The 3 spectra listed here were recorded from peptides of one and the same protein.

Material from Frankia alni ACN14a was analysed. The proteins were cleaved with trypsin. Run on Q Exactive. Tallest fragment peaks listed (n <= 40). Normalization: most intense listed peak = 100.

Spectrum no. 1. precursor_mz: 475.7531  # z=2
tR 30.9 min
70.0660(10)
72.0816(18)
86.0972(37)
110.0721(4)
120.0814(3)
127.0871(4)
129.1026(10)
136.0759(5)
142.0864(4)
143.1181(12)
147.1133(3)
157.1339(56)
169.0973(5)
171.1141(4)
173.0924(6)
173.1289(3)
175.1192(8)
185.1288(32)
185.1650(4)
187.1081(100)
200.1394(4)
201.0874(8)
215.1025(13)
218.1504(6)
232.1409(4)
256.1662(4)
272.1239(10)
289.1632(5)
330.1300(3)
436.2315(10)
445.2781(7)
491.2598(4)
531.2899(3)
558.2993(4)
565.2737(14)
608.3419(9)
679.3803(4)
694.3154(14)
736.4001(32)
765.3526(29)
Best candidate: DVGAYGGLAK - 0.99
Annotation:
* 72.0816 = imm. V
* 86.0972 = imm. L/I
* 129.1026 = y1-18
* 136.0759 = imm. Y
* 143.1181 = int GL-28
* 147.1133 = y1
* 171.1141 = int GL
* 187.1081 = a2
* 200.1394 = y2-18
* 215.1025 = b2
* 218.1504 = y2
* 272.1239 = b3
* 445.2781 = y5
* 608.3419 = y6
* 679.3803 = y7
* 736.4001 = y8
Likely also present: ALAEEFGGR, charge 2, m/z 475.24; its peaks: y1 175.1192, b2 185.1288, y2 232.1409, b3 256.1662, y3 289.1632, y4 436.2315, y5 565.2737, y6 694.3154, y7 765.3526

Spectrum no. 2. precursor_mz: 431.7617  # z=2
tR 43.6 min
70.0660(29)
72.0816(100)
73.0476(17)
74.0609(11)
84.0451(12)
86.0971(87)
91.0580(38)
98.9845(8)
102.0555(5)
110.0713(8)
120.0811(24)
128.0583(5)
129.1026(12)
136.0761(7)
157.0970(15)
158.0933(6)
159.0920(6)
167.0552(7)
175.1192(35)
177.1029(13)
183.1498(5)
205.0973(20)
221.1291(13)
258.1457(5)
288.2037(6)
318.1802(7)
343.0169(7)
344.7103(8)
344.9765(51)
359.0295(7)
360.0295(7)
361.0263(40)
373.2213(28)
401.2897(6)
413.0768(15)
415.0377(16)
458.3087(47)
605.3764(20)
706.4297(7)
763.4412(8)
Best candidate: VGTFGLIR - 0.99
Annotation:
* 72.0816 = imm. V
* 74.0609 = imm. T
* 86.0971 = imm. L/I
* 120.0811 = imm. F
* 129.1026 = a2
* 157.0970 = b2
* 158.0933 = y1-17
* 175.1192 = y1
* 177.1029 = int FG-28
* 205.0973 = int FG
* 258.1457 = b3
* 288.2037 = y2
* 318.1802 = int FGL
* 344.7103 = y6-18^2+
* 373.2213 = y7-18^2+
* 401.2897 = y3
* 458.3087 = y4
* 605.3764 = y5
* 706.4297 = y6
* 763.4412 = y7

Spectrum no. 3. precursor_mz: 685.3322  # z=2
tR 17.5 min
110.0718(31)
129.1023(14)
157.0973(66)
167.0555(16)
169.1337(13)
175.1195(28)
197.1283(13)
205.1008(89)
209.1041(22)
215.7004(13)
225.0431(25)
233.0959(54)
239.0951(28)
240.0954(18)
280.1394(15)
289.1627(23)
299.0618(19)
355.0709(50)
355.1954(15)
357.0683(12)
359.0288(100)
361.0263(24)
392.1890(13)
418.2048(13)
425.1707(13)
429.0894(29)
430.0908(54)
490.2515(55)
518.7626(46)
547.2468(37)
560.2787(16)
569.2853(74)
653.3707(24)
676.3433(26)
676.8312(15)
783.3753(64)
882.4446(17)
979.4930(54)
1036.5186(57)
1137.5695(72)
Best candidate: TMTGPVVHEENR - 0.99
Annotation:
* 110.0718 = imm. H
* 169.1337 = int PV-28
* 175.1195 = y1
* 197.1283 = int PV
* 205.1008 = a2
* 233.0959 = b2
* 289.1627 = y2
* 355.1954 = int TGPV
* 392.1890 = y6^2+
* 418.2048 = y3
* 490.2515 = y8^2+
* 518.7626 = y9^2+
* 547.2468 = y4
* 560.2787 = y10-18^2+
* 569.2853 = y10^2+
* 783.3753 = y6
* 882.4446 = y7
* 979.4930 = y8
* 1036.5186 = y9
* 1137.5695 = y10

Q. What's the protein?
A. NADH-quinone oxidoreductase chain M (NADH dehydrogenase I, chain M) (NDH-1, chain M) (nuoM, Q0RRV6).

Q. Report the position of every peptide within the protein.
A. VGTFGLIR (343-350), DVGAYGGLAK (447-456), TMTGPVVHEENR (520-531).

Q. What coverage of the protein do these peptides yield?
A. The protein has 610 residues and they cover 30 of them (5%).